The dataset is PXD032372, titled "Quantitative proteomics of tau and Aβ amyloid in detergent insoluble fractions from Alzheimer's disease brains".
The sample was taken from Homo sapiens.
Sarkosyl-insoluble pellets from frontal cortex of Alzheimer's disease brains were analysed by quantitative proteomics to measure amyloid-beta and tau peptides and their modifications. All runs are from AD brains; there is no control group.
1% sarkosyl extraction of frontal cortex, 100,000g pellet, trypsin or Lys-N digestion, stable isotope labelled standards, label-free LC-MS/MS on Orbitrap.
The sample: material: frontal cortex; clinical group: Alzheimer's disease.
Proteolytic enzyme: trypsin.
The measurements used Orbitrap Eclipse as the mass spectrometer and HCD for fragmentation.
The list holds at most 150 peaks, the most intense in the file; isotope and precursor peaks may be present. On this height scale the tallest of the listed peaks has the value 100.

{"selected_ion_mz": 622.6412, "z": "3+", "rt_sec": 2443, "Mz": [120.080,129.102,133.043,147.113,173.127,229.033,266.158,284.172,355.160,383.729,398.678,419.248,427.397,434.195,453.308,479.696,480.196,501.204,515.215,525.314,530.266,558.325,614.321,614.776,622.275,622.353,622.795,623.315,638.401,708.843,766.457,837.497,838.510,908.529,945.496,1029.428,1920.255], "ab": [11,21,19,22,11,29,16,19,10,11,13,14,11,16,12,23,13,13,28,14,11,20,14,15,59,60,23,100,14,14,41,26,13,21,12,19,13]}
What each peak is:
y1-H2O	129.102
Imm-C(cam)	133.043
y1	147.113
y2	284.172
b6-H2O++	355.160
y7++	383.729
y8++	419.248
b8++	479.696
b8++ isotope	480.196
b9++	515.215
y4	525.314
y5	638.401
y7	766.457
y8	837.497
y9	908.529
b9	1029.428
Proposed peptide: ERPPSC[Carbamidomethyl]C[Carbamidomethyl]AAAGALLQHK [0.90]
Mass error: -1.0 ppm
Matched intensity: 39%
Cleavages seen: 7 of 16
Protein's organism: Homo sapiens
Measured neutral mass: 1864.902 Da
Order not fixed by the main ion series: E1-A8, G11-A12, L14-Q15